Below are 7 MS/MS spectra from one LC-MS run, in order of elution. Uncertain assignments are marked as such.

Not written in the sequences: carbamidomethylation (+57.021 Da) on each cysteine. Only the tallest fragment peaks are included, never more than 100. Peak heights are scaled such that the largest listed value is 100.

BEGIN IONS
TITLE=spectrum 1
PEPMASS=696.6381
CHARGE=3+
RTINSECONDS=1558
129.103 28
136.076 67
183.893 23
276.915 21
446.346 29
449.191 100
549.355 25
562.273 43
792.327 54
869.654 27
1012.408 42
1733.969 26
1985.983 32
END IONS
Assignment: EEVDKDFGGVGYDDIGGCR (low)
Ions assigned:
ion	m/z
immonium Y	136.076
y4	449.191
y5	562.273
y7	792.327
y9	1012.408

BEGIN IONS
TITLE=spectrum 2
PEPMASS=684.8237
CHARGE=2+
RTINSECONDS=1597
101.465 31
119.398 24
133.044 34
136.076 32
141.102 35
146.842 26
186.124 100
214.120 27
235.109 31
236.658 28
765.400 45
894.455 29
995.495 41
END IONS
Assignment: NVCTEAGMFALR (high)
Calculated mass: 1367.6326 Da
Precursor mass error: +0.2 ppm
Cleavages seen: 4 of 11
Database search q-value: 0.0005
Order not shown by the fragments: N1-V2, A6-R12
Ions assigned:
ion	m/z
immonium C(cam)	133.044
a2	186.124
b2	214.120
y7	765.400
y8	894.455
y9	995.495

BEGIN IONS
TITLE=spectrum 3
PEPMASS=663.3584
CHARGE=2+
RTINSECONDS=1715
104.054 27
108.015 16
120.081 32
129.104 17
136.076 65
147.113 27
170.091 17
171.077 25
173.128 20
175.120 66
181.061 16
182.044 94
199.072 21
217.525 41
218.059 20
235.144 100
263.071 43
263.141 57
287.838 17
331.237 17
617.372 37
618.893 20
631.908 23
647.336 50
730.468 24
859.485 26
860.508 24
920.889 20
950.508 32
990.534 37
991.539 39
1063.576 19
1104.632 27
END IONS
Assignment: VYIGFVGGSDIAK (high)
Calculated mass: 1324.7027 Da
Precursor mass error: -0.3 ppm
Cleavages seen: 5 of 12
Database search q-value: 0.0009
Order not shown by the fragments: V1-Y2, G4-V6, G7-D10, I11-A12
Ions assigned:
ion	m/z
immonium F	120.081
y1-H2O	129.104
immonium Y	136.076
y1	147.113
a2	235.144
b2	263.141
y3	331.237
y7	647.336
y10	950.508
y11	1063.576

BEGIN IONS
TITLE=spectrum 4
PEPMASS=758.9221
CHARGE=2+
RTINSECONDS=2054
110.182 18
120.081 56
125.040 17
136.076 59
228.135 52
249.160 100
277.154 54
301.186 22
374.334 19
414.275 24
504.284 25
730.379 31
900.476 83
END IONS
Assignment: YIINIGIGGSDLGPK (high)
Calculated mass: 1515.8297 Da
Precursor mass error: -0.0 ppm
Cleavages seen: 6 of 14
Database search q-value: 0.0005
Order not shown by the fragments: Y1-I2, I3-N4, G6-I7, G8-D11, G13-K15
Ions assigned:
ion	m/z
immonium Y	136.076
internal IN	228.135
a2	249.160
b2	277.154
y3	301.186
y4	414.275
b4	504.284
y8	730.379
y10	900.476

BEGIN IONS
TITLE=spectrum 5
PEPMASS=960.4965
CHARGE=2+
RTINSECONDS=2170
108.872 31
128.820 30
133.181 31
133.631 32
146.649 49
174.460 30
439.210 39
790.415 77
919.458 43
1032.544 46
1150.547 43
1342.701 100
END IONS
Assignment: LESFTPNVIEPSFGLNR (high)
Calculated mass: 1918.9789 Da
Precursor mass error: -0.2 ppm
Cleavages seen: 4 of 16
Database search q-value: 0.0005
Order not shown by the fragments: L1-T5, P6-V8, P11-R17
Ions assigned:
ion	m/z
y7	790.415
y8	919.458
y9	1032.544
y12	1342.701

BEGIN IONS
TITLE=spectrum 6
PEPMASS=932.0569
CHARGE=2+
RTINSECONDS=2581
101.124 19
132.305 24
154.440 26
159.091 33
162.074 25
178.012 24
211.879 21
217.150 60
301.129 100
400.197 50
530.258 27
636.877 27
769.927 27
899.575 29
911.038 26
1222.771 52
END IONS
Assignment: WNVLQPLIIQSITPLK (low)
Ions assigned:
ion	m/z
immonium W	159.091
b2	301.129
b3	400.197
y11	1222.771

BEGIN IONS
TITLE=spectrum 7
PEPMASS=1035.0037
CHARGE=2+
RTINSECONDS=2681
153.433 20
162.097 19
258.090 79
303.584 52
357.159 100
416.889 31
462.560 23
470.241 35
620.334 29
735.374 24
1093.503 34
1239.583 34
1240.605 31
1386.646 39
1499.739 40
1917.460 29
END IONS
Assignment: AAAPCVLFFDELDSIASSR (high)
Calculated mass: 2067.9935 Da
Precursor mass error: -0.3 ppm
Cleavages seen: 5 of 18
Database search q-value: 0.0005
Order not shown by the fragments: A1-V6, F9-L12, S14-R19
Ions assigned:
ion	m/z
internal PCV	357.159
internal PCVL	470.241
y6	620.334
y7	735.374
y11	1239.583
y12	1386.646
y13	1499.739

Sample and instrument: Source species: Anncaliia algerae. Sample conditions: material: purified polar tubes from germinated spores; extract: sequential extract: 2.5% SDS, then 2.5% SDS with 100 mM DTT. The proteins underwent trypsin digestion. MS instrument: Q Exactive HF | fragmentation: HCD.